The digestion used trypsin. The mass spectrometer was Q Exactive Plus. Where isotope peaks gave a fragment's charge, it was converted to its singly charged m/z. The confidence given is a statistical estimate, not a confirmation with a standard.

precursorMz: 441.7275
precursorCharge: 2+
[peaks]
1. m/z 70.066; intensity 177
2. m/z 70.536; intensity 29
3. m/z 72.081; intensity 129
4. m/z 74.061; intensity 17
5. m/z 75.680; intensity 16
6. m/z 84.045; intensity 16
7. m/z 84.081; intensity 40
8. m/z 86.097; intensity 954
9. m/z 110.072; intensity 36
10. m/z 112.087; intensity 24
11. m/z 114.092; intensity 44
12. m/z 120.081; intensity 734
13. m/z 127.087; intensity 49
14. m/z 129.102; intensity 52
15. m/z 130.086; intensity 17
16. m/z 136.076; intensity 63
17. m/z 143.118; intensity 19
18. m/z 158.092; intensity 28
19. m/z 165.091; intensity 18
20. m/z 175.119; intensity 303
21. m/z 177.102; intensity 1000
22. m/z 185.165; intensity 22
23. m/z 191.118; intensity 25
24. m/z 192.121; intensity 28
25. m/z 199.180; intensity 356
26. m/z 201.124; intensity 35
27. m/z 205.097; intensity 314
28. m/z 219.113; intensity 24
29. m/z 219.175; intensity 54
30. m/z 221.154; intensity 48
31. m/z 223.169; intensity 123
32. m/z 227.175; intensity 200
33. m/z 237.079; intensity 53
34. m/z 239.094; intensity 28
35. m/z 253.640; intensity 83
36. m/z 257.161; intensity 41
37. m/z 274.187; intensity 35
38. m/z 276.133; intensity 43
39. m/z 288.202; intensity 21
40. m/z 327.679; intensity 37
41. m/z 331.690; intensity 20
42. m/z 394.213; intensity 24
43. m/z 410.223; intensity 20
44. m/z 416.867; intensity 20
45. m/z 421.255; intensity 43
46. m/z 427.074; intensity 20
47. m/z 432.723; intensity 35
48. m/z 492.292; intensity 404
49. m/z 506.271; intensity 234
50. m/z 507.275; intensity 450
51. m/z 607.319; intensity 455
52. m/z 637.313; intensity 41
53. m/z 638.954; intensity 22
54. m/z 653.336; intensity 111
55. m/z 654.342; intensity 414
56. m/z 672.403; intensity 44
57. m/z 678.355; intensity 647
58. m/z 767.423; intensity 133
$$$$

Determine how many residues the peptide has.
The peptide is 8 residues long.

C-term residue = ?
Arginine, written R.

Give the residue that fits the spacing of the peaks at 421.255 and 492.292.
Gap 71.037: alanine (A), residue mass 71.037.

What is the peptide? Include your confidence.
GFADAFVR
Certainty: 99%

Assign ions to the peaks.
imm(V) (72.081), imm(R-NH3) (112.087), imm(F) (120.081), y1-NH3 (158.092), y1 (175.119), a2 (177.102), internal FA-CO (191.118), b2 (205.097), internal FA (219.113), y2-NH3 (257.161), y2 (274.187), b3 (276.133), y3 (421.255), precursor-H2O 2+ (432.723), y4 (492.292), y5 (607.319), y6 (678.355)

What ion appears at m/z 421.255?
The peak at m/z 421.255 is the ion y3, which here means the last 3 residues (FVR), charge 1+.